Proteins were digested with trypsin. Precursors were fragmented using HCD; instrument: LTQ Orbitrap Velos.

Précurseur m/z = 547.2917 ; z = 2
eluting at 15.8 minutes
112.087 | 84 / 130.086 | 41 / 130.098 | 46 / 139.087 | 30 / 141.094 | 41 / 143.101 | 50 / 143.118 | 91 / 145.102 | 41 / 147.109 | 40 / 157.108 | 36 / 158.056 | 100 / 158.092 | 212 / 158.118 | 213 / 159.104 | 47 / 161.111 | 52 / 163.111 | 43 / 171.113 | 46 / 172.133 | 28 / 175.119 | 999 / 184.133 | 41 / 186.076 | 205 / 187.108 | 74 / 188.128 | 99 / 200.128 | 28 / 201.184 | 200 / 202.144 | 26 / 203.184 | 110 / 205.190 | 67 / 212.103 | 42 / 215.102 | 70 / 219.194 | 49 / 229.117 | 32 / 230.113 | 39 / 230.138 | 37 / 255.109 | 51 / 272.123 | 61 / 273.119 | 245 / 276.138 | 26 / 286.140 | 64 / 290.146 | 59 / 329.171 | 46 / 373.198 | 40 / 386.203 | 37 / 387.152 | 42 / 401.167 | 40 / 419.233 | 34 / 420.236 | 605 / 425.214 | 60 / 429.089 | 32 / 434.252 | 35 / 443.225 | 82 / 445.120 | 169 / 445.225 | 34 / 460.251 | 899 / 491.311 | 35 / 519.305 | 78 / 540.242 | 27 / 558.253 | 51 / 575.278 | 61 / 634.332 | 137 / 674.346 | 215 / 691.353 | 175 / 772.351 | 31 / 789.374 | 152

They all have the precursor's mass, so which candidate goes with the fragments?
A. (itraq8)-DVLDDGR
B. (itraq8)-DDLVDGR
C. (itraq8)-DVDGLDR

Pick C, (itraq8)-DVDGLDR.

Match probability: 99%
Identified fragments:
ion	m/z
y1	175.12
y4	460.25
b1	420.24
y2-NH3	273.12
y6	674.35
y1-NH3	158.09
b4	691.35
b3	634.33
internal GL-CO	143.12
imm. R-NH3	112.09
y4-NH3	443.23
b2	519.31
internal VD-CO	187.11
internal VD	215.10
internal DGL	286.14
y5	575.28
internal VDG	272.12
y2	290.15
y5-NH3	558.25
internal GL	171.11
internal DGLD	401.17
y3-NH3	386.20
y1-H2O	157.11
a2	491.31
internal LD	229.12